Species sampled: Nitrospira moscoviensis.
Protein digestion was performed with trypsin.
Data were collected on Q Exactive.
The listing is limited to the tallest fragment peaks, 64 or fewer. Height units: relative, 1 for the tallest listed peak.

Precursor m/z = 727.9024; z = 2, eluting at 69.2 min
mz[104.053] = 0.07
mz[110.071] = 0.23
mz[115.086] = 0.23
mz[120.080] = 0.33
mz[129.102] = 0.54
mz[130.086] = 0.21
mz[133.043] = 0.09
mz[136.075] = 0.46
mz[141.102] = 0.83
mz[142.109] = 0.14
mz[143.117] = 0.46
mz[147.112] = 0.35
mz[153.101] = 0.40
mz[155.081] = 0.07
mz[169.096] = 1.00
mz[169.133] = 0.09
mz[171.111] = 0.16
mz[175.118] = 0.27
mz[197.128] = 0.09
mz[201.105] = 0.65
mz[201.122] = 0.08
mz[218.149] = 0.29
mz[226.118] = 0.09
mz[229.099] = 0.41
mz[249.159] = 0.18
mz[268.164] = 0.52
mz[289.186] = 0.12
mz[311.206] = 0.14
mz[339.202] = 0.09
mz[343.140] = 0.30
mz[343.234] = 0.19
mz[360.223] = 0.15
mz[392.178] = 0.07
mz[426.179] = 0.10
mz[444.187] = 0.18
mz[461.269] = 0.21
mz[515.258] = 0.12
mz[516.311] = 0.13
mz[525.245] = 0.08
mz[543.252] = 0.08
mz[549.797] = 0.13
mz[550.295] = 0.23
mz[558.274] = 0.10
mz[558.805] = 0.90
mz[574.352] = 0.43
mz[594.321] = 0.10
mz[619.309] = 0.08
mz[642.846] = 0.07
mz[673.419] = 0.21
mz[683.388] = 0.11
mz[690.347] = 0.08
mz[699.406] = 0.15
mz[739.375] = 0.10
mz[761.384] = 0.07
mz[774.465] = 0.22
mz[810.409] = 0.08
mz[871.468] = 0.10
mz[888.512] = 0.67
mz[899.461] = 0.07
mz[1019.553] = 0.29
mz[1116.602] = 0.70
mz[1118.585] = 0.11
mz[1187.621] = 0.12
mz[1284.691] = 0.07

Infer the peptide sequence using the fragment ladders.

The 2+ precursor ion, m/z 727.9024, has neutral mass 1453.790 Da.

Take water plus a proton (19.018) as the start and read the y series from the C-terminus:
y1 147.112: +128.094 = K
y2 218.149: +71.037 = A
y3 289.186: +71.037 = A
y4 360.223: +71.037 = A
y5 461.269: +101.046 = T
y6 574.352: +113.083 = L/I
y7 673.419: +99.067 = V
y8 774.465: +101.046 = T
y9 888.512: +114.047 = N
y10 1019.553: +131.041 = M
y11 1116.602: +97.049 = P
y13 1284.691: +168.089 = a gap that fits A + P (order open)
The gap from the last y ion to the whole peptide (MH+) is 170.11, which corresponds to a gap that fits A + V, or G + L/I (order open)

Beginning at a proton (1.007), read the b ions from the N-terminus:
b2 171.111: +170.104 = a gap that fits A + V, or G + L/I (order open)
b3 268.164: +97.053 = P
b4 339.202: +71.038 = A

These singly charged ions give only part of the sequence: <gap 170.104>PAPMNTVLTAAAK. Any L could be I.

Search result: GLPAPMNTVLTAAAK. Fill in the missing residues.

GL accounts for the 170.104 gap (calc. 170.106).
The whole peptide comes to 1453.796 Da, against 1453.790 measured.

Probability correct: 99%
Peak identities:
147.11  y1
218.15  y2
289.19  y3
360.22  y4
461.27  y5
574.35  y6
673.42  y7
774.47  y8
888.51  y9
1019.55  y10
1116.60  y11
558.81  y11++
594.32  y12++
1284.69  y13
642.85  y13++
171.11  b2
268.16  b3
339.20  b4
129.10  y1-H2O
130.09  y1-NH3
201.12  y2-NH3
549.80  y11-H2O++
550.30  y11-NH3++
153.10  b2-H2O
143.12  a2
311.21  a4
141.10  int PA-CO
169.10  int PA
201.11  int PM-CO
229.10  int PM
343.14  int PMN
444.19  int PMNT
104.05  immonium M